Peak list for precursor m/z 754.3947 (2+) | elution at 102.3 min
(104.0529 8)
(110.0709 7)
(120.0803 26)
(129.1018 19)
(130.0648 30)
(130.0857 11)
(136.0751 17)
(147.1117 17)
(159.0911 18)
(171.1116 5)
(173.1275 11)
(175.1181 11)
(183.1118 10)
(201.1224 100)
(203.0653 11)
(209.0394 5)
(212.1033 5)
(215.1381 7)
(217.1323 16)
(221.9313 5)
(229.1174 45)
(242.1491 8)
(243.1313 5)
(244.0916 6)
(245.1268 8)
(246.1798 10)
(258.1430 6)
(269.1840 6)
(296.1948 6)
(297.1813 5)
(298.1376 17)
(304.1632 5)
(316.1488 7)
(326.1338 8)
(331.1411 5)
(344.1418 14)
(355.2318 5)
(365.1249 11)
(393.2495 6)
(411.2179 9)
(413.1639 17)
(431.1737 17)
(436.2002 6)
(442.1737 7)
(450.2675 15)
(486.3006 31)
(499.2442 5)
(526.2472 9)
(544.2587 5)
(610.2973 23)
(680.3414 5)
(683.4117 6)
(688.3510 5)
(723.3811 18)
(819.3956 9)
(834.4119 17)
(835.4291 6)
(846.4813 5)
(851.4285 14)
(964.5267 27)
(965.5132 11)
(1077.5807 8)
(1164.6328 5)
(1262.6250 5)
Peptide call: DLDSLLQLC[+57.0215]GFVK
Chance of being right: 99%
Modified residues: carbamidomethylation on C9
Theoretical neutral mass: 1506.7752 Da
Order not fixed by the main ion series: D1-L2
Fragment matches:
(104.0529 8) "n/a"
(110.0709 7) "n/a"
(120.0803 26) "immonium F"
(129.1018 19) "y1-H2O"
(130.0648 30) "n/a"
(130.0857 11) "y1-NH3"
(136.0751 17) "n/a"
(147.1117 17) "y1"
(159.0911 18) "n/a"
(171.1116 5) "n/a"
(173.1275 11) "n/a"
(175.1181 11) "n/a"
(183.1118 10) "n/a"
(201.1224 100) "a2"
(203.0653 11) "int DS"
(209.0394 5) "n/a"
(212.1033 5) "n/a"
(215.1381 7) "n/a"
(217.1323 16) "n/a"
(221.9313 5) "n/a"
(229.1174 45) "b2"
(242.1491 8) "int LQ"
(243.1313 5) "n/a"
(244.0916 6) "n/a"
(245.1268 8) "n/a"
(246.1798 10) "y2"
(258.1430 6) "n/a"
(269.1840 6) "n/a"
(296.1948 6) "n/a"
(297.1813 5) "n/a"
(298.1376 17) "n/a"
(304.1632 5) "int GFV"
(316.1488 7) "a3"
(326.1338 8) "b3-H2O"
(331.1411 5) "int LC[+57.0215]G"
(344.1418 14) "b3"
(355.2318 5) "int LLQ"
(365.1249 11) "int C[+57.0215]GF"
(393.2495 6) "y3"
(411.2179 9) "n/a"
(413.1639 17) "b4-H2O"
(431.1737 17) "b4"
(436.2002 6) "n/a"
(442.1737 7) "n/a"
(450.2675 15) "y4"
(486.3006 31) "n/a"
(499.2442 5) "n/a"
(526.2472 9) "b5-H2O"
(544.2587 5) "b5"
(610.2973 23) "y5"
(680.3414 5) "n/a"
(683.4117 6) "n/a"
(688.3510 5) "n/a"
(723.3811 18) "y6"
(819.3956 9) "n/a"
(834.4119 17) "y7-NH3"
(835.4291 6) "n/a"
(846.4813 5) "n/a"
(851.4285 14) "y7"
(964.5267 27) "y8"
(965.5132 11) "n/a"
(1077.5807 8) "n/a"
(1164.6328 5) "y10"
(1262.6250 5) "n/a"

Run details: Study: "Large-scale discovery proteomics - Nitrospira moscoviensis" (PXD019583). Derived from Nitrospira moscoviensis. Recorded for this sample: run type: fraction series; strain: M-1; genome: NZ_CP011801.1; material: cells; medium: NOB mineral salts medium with nitrite; setting: membrane bioreactor, steady state; extract: soluble protein fraction, high pH reversed-phase fractionated; fraction: high pH fraction 7. Digestion protease: trypsin. Spectra were acquired on Q Exactive.